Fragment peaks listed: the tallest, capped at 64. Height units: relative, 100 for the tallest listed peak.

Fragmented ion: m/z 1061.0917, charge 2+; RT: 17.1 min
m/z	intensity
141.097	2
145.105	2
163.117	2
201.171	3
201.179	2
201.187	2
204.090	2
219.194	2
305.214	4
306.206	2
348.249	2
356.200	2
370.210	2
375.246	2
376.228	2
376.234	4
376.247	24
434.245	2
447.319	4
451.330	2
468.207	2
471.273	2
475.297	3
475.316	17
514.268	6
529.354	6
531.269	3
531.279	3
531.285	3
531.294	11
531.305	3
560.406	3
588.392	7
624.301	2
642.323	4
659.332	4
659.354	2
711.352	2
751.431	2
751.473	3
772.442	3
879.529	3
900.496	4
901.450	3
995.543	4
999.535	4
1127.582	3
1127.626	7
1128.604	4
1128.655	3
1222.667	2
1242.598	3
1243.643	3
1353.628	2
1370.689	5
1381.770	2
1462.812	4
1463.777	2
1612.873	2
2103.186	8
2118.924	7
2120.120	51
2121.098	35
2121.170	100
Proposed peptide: [+304.2054]-AVIYQDQVQIQPGTTR 0.99
Chemical formula: C86[13C]7H153N26[15N]O29
Matched intensity: 49%
Backbone bonds with an ion: 10 of 15
Observed mass: 2120.169 Da
Ions assigned: 2121.170: parent; 376.247: b(1); 475.316: b(2); 588.392: b(3); 1127.626: y(10); 514.268: y(5)-NH3; 1370.689: y(12); 1462.812: b(10); 900.496: y(8); 447.319: a(2); 305.214: intact tag; 642.323: y(6)-NH3; 879.529: b(5); 531.285: y(5); 751.473: b(4); 560.406: a(3); 772.442: y(7); 348.249: a(1); 370.210: internal QIQ; 659.354: y(6)

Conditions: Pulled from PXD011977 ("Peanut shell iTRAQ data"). Sampled organism(s): Arachis hypogaea. Experimental condition: run type: fraction series; material: shell; extract: high-pH reversed-phase peptide fraction; itraq channels: mixed treatment conditions. Proteins were proteolysed with trypsin. Which instrument? TripleTOF 5600.